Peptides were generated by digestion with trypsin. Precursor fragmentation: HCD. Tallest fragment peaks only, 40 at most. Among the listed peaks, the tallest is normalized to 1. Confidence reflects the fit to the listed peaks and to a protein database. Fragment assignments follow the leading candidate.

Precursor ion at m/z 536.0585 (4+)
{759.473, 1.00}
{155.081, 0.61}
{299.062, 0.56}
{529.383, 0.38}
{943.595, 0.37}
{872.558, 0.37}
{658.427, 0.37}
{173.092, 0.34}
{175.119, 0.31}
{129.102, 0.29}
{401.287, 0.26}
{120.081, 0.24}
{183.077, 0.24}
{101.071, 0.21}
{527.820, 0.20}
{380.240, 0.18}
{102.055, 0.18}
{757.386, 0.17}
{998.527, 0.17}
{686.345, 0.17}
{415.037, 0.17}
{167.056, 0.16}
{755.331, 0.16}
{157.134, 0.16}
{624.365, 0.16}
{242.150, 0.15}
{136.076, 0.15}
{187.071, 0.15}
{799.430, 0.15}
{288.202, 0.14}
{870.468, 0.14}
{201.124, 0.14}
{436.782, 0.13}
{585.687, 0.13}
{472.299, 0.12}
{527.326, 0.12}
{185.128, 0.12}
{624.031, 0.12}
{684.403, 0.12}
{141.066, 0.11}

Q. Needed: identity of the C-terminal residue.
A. R, arginine.

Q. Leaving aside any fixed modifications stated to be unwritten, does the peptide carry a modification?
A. None to report.

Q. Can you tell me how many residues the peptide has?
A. It contains 19 residues.

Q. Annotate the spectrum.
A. Q immonium 101.071, a1 102.055, internal-LA-CO 157.134, a2 173.092, y1 175.119, b2-H2O 183.077, internal-LA 185.128, internal-AD 187.071, internal-LQ 242.150, y2 288.202, y6²⁺ 380.240, y3 401.287, y7²⁺ 436.782, y8²⁺ 472.299, y9-H2O²⁺ 527.326, y9-NH3²⁺ 527.820, y4 529.383, y15³⁺ 585.687, y16³⁺ 624.031, y16³⁺ 13C 624.365, y5 658.427, b7-H2O 755.331, y6 759.473, y7 872.558, y8 943.595

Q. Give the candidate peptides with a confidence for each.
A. EAADTERLALQALTEKLLR
Certainty: almost certain, 99%

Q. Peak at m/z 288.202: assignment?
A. For m/z 288.202, the assignment is y2: the last 2 residues (LR), charge 1+.

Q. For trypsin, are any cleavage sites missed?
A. 2 skipped, after R7 and K16.